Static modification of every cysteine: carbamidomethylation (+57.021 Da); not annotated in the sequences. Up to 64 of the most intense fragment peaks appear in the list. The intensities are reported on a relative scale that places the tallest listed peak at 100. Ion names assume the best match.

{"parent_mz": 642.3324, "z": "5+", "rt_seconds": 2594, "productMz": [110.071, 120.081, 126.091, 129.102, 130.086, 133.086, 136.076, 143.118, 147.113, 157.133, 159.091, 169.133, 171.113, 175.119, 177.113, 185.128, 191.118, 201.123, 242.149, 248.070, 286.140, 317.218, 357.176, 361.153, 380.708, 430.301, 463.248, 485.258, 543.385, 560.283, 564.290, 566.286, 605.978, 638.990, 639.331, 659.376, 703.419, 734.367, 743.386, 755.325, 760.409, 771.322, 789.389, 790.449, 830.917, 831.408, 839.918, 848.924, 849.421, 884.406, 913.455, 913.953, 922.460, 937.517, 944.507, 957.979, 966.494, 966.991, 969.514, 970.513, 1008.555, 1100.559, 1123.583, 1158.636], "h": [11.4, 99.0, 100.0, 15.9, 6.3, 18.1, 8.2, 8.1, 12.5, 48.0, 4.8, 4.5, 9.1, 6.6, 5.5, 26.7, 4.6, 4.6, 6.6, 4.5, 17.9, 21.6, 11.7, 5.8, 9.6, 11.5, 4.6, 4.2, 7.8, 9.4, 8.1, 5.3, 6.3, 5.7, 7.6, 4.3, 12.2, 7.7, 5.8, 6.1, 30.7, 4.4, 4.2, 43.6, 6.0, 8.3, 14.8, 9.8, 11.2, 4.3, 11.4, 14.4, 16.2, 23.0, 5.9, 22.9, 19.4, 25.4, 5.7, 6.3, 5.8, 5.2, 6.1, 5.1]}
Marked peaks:
- H immonium, 110.07
- F immonium, 120.08
- K(ac)-NH3 immonium, 126.09
- y1-H2O, 129.10
- y1-NH3, 130.09
- Y immonium, 136.08
- K(ac) immonium, 143.12
- y1, 147.11
- int. LA-CO, 157.13
- int. IG, 171.11
- int. LA, 185.13
- int. AK(ac), 242.15
- int. SC, 248.07
- int. K(ac)D, 286.14
- y3, 317.22
- int. AK(ac)D, 357.18
- int. SCL, 361.15
- y4, 430.30
- y5, 543.39
- b15(3+), 566.29
- b17(3+), 638.99
- y6, 703.42
- b14-H2O(2+), 789.39
- y7, 790.45
- b15-H2O(2+), 839.92
- b15(2+), 848.92
- b15(2+)+i, 849.42
- b16-H2O(2+), 913.46
- b16-NH3(2+), 913.95
- b16(2+), 922.46
- y8, 937.52
- b17(2+), 957.98
- y9, 1008.56
- b9, 1100.56
- y10, 1123.58
Potential peptides: {"KPLYHGQFELAHSSTFAK(ac)DAFSCLIGLK": "90%"}
Mods: acetylation on K18; Chemical formula: C148H223N37O41S; Calculated monoisotopic mass: 3206.6223 Da; Error: +1.0 ppm; Bonds covered: 13 of 27; From protein: Diaminobutyrate-pyruvate aminotransferase (SCO6279, Q93S10); Position in protein: 354-381; Organism: Streptomyces coelicolor

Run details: In terms of species, the sample is from Streptomyces coelicolor. Recorded for this sample: strain: M145; material: mycelium cells; medium: TSB with 50 mM glucose; time: log phase, 2 days. Peptides were generated by digestion with trypsin. Instrument: Q Exactive HF-X (fragmentation by HCD).